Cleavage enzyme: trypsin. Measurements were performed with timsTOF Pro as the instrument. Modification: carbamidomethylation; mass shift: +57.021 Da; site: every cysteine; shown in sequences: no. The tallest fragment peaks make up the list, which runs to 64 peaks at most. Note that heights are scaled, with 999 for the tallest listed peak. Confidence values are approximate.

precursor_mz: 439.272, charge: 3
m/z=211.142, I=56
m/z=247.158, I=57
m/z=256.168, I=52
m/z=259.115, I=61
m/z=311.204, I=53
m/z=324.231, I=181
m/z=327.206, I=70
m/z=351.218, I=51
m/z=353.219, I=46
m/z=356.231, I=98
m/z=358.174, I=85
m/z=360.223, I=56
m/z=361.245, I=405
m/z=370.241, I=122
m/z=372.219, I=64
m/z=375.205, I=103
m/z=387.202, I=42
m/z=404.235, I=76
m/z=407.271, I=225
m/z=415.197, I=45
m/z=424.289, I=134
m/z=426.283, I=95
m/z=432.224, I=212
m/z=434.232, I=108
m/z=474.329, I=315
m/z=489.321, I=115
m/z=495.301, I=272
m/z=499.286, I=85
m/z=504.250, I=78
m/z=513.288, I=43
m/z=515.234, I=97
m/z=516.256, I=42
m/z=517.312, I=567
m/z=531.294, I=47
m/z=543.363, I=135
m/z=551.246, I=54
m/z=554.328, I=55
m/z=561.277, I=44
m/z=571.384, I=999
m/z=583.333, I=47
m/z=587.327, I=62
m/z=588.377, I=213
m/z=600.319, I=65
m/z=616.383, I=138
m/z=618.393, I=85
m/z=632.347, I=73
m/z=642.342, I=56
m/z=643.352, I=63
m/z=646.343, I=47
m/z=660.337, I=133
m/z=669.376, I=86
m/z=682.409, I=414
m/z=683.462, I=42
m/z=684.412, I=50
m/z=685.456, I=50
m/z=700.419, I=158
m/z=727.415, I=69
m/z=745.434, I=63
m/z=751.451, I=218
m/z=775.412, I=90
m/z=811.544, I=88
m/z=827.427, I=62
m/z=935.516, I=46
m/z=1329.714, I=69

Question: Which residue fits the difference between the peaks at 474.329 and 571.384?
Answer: The spacing comes out at 97.055. That corresponds to proline (P), residue mass 97.053.

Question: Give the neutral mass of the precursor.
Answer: Applying (m/z − 1.00728) × 3 yields 1314.794 Da.

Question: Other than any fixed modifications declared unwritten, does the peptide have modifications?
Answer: No modifications to list.

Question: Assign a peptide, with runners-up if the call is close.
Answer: LKQFVEPLITK
Confidence: 99%

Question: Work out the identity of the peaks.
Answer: y5 (571.38); b4 (517.31); y6-H2O (682.41); y3 (361.25); y4 (474.33); int(PLI) (324.23); y6 (700.42); b5 (616.38); b3 (370.24); a4 (489.32); int(QFV) (375.21); b6-H2O (727.42); b6 (745.43); b3-NH3 (353.22)

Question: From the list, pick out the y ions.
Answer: y3, y4, y5 and y6.